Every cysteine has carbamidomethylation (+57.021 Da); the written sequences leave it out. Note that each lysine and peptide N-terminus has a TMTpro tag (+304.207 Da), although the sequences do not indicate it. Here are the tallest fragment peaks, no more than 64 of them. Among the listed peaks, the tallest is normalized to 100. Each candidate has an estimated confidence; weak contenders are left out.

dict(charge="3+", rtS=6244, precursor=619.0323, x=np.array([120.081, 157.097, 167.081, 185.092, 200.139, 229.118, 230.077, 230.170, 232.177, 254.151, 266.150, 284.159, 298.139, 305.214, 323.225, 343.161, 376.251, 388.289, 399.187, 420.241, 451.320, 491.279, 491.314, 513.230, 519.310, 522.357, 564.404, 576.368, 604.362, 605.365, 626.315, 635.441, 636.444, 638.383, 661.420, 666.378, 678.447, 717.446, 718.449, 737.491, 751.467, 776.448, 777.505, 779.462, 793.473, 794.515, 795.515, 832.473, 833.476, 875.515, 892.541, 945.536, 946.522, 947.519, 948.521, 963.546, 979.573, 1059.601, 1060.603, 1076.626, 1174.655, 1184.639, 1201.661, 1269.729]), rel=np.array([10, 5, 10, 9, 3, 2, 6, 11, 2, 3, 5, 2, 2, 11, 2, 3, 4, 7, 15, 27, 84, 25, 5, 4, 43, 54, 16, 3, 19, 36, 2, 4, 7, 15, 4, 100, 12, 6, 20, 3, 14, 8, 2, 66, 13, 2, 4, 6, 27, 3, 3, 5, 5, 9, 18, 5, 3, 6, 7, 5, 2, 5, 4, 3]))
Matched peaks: Imm-F at 120.08, internal-PS-CO at 157.10, internal-PS-H2O at 167.08, internal-PS at 185.09, internal-DN at 230.08, internal-PSV-H2O at 266.15, internal-PSV at 284.16, cleaved tag at 305.21, internal-DNL at 343.16, internal-PSVD at 399.19, b_1 at 420.24, y_1 at 451.32, a_2 at 491.31, internal-PSVDN at 513.23, b_2 at 519.31, y_2 at 564.40, internal-PSVDNL at 626.32, a_3 at 638.38, y_3-NH3 at 661.42, b_3 at 666.38, y_3 at 678.45, a_4 at 751.47, y_4-NH3 at 776.45, b_4 at 779.46, y_4 at 793.47, y_5-NH3 at 875.52, y_5 at 892.54, b_6-H2O at 945.54, b_6 at 963.55, y_6 at 979.57, y_7-NH3 at 1059.60, y_7-NH3 13C at 1060.60, y_7 at 1076.63
Interpretation: DVFLPSVDNLK (99%)
Formula: C73[13C]14H141N15[15N]4O24; Calculated mass: 1854.0748 Da; Error: +0.1 ppm; Cleavages seen: 10 of 10; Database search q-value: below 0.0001; Source protein: VIP36-like protein (Lman2l, P59481); Protein positions: 287-297; Stretches of unproven order: none

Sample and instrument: This sample is of Mus musculus origin. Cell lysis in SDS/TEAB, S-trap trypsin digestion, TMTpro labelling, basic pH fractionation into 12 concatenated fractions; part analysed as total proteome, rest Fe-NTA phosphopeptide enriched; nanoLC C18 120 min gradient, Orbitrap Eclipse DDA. The sample: material: chondrocytes; extract: total protein (unenriched); fraction: 09. Peptides were produced with trypsin as the protease.